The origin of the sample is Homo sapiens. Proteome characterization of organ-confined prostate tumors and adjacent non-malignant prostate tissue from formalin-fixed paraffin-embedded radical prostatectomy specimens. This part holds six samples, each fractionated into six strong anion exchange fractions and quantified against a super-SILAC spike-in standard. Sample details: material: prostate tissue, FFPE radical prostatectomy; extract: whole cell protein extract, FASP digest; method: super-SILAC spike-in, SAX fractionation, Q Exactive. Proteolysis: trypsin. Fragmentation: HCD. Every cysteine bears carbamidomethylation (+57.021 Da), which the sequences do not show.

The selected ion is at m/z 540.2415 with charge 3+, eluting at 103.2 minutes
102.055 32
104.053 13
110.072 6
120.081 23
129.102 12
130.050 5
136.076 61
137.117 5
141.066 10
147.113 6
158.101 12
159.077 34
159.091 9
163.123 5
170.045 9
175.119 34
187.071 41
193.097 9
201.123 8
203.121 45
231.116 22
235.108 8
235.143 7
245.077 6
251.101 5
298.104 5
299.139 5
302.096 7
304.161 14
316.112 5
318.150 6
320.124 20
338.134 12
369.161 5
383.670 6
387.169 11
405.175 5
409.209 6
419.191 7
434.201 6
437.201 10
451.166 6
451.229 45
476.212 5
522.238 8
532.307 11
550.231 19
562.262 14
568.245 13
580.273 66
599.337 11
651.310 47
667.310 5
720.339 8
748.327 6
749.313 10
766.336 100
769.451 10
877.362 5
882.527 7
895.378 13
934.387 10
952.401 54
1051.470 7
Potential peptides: {"MVSSYVGEN[+0.9840]AEFER": 0.99}
Modified residues: deamidation on N9 | Chemical formula: C69H103N17O26S | Monoisotopic mass: 1617.6981 Da | Matched intensity: 80% | Protein match: Succinyl-CoA:3-ketoacid coenzyme A transferase 1, mitochondrial (OXCT1, P55809) | Species: Homo sapiens | Precursor neutral mass: 1617.703 Da
Ions assigned: 175.119 is y1, 304.161 is y2, 451.229 is y3, 580.273 is y4, 651.310 is y5, 766.336 is y6, 383.670 is y6++, 895.378 is y7, 952.401 is y8, 1051.470 is y9, 231.116 is b2, 318.150 is b3, 568.245 is b5, 667.310 is b6, 434.201 is y3-NH3, 562.262 is y4-H2O, 748.327 is y6-H2O, 749.313 is y6-NH3, 877.362 is y7-H2O, 934.387 is y8-H2O, 387.169 is b4-H2O, 550.231 is b5-H2O, 203.121 is a2, 159.077 is int GE-CO, 187.071 is int GE, 245.077 is int EN[+0.9840], 251.101 is int SY, 298.104 is int EN[+0.9840]A-H2O, 302.096 is int GEN[+0.9840], 316.112 is int EN[+0.9840]A, 320.124 is int SSY-H2O, 338.134 is int SSY, 437.201 is int VSSY, 102.055 is Imm-E, 104.053 is Imm-M, 120.081 is Imm-F, 136.076 is Imm-Y